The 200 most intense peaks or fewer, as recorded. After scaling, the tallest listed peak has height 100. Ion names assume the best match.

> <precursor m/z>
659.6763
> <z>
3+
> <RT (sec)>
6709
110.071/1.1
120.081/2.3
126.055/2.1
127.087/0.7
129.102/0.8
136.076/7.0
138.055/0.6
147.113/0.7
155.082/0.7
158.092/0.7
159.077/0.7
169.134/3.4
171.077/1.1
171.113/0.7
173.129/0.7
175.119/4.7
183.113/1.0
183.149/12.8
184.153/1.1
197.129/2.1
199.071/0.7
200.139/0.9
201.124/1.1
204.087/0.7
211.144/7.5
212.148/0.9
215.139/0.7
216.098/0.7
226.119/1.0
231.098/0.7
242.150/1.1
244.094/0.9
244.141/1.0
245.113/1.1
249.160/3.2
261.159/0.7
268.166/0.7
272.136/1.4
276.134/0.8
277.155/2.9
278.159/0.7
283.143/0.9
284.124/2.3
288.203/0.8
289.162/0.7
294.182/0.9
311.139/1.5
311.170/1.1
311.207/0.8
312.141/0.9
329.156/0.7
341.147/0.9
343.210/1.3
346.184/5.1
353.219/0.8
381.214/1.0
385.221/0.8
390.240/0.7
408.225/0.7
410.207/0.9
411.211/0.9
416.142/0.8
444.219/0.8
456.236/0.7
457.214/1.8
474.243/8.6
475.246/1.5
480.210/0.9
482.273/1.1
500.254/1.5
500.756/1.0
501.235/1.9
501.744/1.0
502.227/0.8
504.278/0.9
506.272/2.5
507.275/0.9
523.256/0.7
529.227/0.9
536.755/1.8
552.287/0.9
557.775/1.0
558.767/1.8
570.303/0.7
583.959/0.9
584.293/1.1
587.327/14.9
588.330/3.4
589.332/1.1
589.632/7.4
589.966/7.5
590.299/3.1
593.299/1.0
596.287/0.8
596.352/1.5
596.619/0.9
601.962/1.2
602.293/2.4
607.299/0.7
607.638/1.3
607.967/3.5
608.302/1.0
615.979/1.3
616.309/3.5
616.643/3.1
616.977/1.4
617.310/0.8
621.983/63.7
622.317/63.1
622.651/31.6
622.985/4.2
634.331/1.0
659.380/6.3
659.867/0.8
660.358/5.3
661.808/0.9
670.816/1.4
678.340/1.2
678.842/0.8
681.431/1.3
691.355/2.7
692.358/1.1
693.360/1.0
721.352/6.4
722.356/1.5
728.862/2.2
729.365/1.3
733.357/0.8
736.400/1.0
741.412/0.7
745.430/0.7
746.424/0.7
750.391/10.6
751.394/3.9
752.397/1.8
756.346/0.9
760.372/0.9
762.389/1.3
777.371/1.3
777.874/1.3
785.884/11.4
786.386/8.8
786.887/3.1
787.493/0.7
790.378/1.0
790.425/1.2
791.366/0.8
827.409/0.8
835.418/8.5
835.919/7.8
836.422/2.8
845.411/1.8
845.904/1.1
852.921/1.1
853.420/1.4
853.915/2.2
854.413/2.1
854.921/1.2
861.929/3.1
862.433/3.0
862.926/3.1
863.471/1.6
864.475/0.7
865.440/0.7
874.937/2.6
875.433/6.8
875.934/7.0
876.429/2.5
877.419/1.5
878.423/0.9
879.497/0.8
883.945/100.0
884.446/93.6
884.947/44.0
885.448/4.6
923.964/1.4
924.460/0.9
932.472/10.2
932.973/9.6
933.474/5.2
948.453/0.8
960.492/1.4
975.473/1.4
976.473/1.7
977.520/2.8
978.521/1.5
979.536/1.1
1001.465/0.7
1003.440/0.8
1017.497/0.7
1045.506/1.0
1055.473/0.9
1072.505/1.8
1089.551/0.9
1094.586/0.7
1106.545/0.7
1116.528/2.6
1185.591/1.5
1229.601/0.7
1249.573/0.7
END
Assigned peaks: y1 +R = 175.119; y2 +N = 289.162; y3 +G = 346.184; y4 +Q = 474.243; y5 +L = 587.327; y6 +Y = 750.391; y7 +L = 863.471; y8 +N = 977.520; y11++ +NLE[Cation:Na] = 678.340; y12++ +T = 728.862; y13++ +N = 785.884; y14++ +V = 835.418; y15++ +P = 883.945; y15+++ = 589.632; y16++ +P = 932.472; y16+++ = 621.983; b2 +IP = 211.144; b7 = 736.400; y1-NH3 = 158.092; y2-NH3 = 272.136; y3-NH3 = 329.156; y4-NH3 = 457.214; y5-NH3 = 570.303; y6-NH3 = 733.357; y8-NH3 = 960.492; y13-NH3++ = 777.371; y15-H2O++ = 874.937; y15-NH3++ = 875.433; y16-NH3++ = 923.964; b5-NH3 = 504.278; a2 = 183.149; int(PV-CO) = 169.134; int(PV) = 197.129; int(NT) = 216.098; int(LQ) = 242.150; int(LY-CO) = 249.160; int(LY) = 277.155; int(PPV) = 294.182; int(PVN) = 311.170; int(LYL) = 390.240; int(PPVN) = 408.225; int(TNLE[Cation:Na]) = 480.210; Y immonium = 136.076; a2 isotope = 184.153; b2 isotope = 212.148; int(LY) isotope = 278.159; y4 isotope = 475.246; y5 isotope = 588.330; y5 2nd isotope = 589.332; y15+++ isotope = 589.966; y15+++ 2nd isotope = 590.299; y16+++ isotope = 622.317; y16+++ 2nd isotope = 622.651; y16+++ 3rd isotope = 622.985; y11++ isotope = 678.842; y12++ isotope = 729.365; y6 isotope = 751.394; y6 2nd isotope = 752.397; y13-NH3++ isotope = 777.874; y13++ isotope = 786.386; y13++ 2nd isotope = 786.887; y14++ isotope = 835.919; y14++ 2nd isotope = 836.422; y7 isotope = 864.475; y15-NH3++ isotope = 875.934; y15-NH3++ 2nd isotope = 876.429; y15++ isotope = 884.446; y15++ 2nd isotope = 884.947; y15++ 3rd isotope = 885.448; y16-NH3++ isotope = 924.460; y16++ isotope = 932.973; y16++ 2nd isotope = 933.474; y8 isotope = 978.521
Peptide candidates:
1) IPPVNTNLENLYLQGNR + a sodium ion in place of a proton (+21.982 Da) (site open), probability 0.90
Protein: Fibromodulin (FMOD, Q06828) | Taxon: Homo sapiens | Observed mass: 1976.007 Da

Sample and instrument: Taxonomy: Homo sapiens. Recorded for this sample: material: intervertebral disc; extract: 4M guanidine hydrochloride extract, tryptic peptides; fraction: high pH reversed-phase fraction 2. The peptides come from proteins digested with trypsin. Instrument: Orbitrap Fusion Lumos; fragmentation: HCD.